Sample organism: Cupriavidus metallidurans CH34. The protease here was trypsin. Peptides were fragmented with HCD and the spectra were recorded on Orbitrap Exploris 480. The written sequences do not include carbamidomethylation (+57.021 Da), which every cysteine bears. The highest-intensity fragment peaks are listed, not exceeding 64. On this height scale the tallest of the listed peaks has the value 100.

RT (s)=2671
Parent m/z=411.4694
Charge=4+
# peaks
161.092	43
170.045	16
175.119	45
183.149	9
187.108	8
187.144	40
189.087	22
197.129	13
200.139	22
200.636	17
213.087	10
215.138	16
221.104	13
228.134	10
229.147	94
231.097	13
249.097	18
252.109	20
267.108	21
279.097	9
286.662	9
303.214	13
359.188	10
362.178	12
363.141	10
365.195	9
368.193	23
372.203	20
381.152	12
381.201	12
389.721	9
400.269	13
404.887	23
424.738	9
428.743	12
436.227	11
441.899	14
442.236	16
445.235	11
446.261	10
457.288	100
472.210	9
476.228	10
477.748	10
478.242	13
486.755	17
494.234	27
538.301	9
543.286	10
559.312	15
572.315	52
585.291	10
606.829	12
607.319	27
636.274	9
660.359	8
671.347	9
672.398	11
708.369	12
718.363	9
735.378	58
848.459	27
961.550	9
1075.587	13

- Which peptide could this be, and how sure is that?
  STIEHNLLYDGPKR
Confidence in the match: confident
Runners-up: none

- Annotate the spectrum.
  457.288: y4; 229.147: y4++; 735.378: y6; 572.315: y5; 175.119: y1; 161.092: a2; 187.144: internal-TI-CO; 848.459: y7; 494.234: internal-IEHN; 404.887: y10+++; 368.193: y6++; 200.139: internal-NL-CO; 189.087: b2; 267.108: internal-EH; 252.109: internal-HN; 249.097: internal-EH-H2O; 200.636: y3++; 215.138: internal-TI; 400.269: y3; 303.214: y2; 1075.587: y9; 197.129: internal-TI-H2O; 606.829: y10++; 381.152: internal-EHN; 228.134: internal-NL; 359.188: y6-H2O++; 363.141: internal-EHN-H2O; 961.550: y8; 424.738: y7++; 538.301: y9++; 286.662: y5++; 365.195: internal-HNL; 279.097: internal-YD; 671.347: y11++